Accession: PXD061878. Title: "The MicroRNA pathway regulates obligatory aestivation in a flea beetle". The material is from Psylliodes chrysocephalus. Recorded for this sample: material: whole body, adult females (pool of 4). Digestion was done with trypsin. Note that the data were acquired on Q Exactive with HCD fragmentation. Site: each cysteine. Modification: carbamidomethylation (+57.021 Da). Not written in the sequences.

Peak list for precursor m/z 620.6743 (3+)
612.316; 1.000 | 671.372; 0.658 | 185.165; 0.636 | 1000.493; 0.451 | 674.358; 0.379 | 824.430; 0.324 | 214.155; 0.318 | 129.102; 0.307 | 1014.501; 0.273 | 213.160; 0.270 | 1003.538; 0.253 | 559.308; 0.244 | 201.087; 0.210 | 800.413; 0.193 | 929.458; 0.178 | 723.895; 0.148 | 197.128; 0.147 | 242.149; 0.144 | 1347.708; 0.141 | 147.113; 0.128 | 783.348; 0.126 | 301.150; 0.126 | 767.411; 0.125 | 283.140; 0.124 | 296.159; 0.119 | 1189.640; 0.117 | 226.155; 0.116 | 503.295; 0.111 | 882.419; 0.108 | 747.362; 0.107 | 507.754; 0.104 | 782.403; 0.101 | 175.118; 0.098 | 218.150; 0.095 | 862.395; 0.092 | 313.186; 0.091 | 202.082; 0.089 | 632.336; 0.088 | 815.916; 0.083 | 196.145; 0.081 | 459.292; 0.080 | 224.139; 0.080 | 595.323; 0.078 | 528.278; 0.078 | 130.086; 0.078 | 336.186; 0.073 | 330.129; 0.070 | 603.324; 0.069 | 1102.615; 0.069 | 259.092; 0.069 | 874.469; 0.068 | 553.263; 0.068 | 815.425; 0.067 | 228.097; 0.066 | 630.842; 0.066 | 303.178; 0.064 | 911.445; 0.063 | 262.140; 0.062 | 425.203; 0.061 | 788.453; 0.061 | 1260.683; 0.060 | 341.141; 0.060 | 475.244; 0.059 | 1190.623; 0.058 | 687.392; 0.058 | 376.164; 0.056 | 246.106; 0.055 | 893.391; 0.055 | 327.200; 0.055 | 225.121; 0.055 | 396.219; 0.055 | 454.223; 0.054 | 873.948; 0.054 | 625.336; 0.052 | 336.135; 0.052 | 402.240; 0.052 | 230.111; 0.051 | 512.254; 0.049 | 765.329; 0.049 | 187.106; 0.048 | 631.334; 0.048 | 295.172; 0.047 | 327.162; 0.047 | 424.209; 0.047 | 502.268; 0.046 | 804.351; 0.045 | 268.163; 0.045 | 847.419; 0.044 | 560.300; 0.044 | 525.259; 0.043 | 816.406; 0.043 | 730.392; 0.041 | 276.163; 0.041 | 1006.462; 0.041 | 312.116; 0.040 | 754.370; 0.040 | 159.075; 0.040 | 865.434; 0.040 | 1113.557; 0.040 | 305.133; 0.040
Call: IVNSVSASVSQTKPSLDK
Est. probability: 0.99
Competing matches: none found
Theoretical neutral mass: 1859.0000 Da
Matched intensity: 41%
Backbone bonds with an ion: 12 of 17
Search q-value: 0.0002
Source protein: Uncharacterized protein (PSYICH_LOCUS14317, A0A9P0GLI4)
Position in protein: 328-345
Taxon: Psylliodes chrysocephalus
Peak assignments:
129.102  y1-H2O
130.086  y1-NH3
147.113  y1
185.165  a2
213.160  b2
228.097  internal SAS-H2O
246.106  internal SAS
262.140  y2
283.140  internal VNS-H2O
301.150  internal VNS
327.200  b3
396.219  b4-H2O
559.308  y5
595.323  y11^2
630.842  y12^2
671.372  b7
674.358  y13^2
723.895  y14^2
767.411  y15^2
788.453  y7
815.425  y16-H2O^2
815.916  y16-NH3^2
824.430  y16^2
1003.538  y9
1102.615  y10
1189.640  y11
1260.683  y12
1347.708  y13
Probably co-isolated: QLAEEPDQLAK [z=2] - y2 218.150, b2 242.149, b3 313.186, y4 459.292, b7 783.348, y7 800.413, y8 929.458, y9 1000.493